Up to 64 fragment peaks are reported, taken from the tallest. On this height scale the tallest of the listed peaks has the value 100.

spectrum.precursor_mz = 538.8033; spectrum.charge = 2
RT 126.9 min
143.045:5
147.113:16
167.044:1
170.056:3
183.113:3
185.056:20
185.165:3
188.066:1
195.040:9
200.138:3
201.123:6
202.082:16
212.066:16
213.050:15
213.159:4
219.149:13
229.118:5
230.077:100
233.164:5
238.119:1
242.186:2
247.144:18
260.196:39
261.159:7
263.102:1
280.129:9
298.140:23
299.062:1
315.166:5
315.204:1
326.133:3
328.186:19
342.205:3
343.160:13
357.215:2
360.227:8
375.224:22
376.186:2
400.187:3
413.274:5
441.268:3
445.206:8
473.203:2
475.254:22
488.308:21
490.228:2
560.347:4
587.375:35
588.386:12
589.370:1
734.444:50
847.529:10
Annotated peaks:
147.113  y1
260.196  y2
375.224  y3
488.308  y4
587.375  y5
734.444  y6
847.529  y7
230.077  b2
343.160  b3
490.228  b4
242.186  y2-H2O
357.215  y3-H2O
212.066  b2-H2O
213.050  b2-NH3
326.133  b3-NH3
473.203  b4-NH3
202.082  a2
315.166  a3
185.165  internal VI-CO
201.123  internal ID-CO
213.159  internal VI
219.149  internal FV-CO
229.118  internal ID
233.164  internal IF-CO
247.144  internal FV
261.159  internal IF
328.186  internal VID
342.205  internal IDI
360.227  internal IFV
441.268  internal VIDI
475.254  internal FVID
Sequence: DNIFVIDIK
ID confidence: 0.99
Also possible: none found
Mods: none
Formula: C50H81N11O15
Calculated mass: 1075.5914 Da
Precursor error: +0.6 ppm
Protein: General secretion pathway protein F (B9G79_10895, A0A1Z3N9B3)
Position in protein: 35-43
Species: Bdellovibrio bacteriovorus

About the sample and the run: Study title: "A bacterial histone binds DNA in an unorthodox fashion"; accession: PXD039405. Conditions of this sample: organism: Bdellovibrio bacteriovorus; material: cells; extract: whole cell extract; method: Q Exactive, HCD, 120 min gradient. The digesting enzyme was trypsin. The data were collected using HCD fragmentation.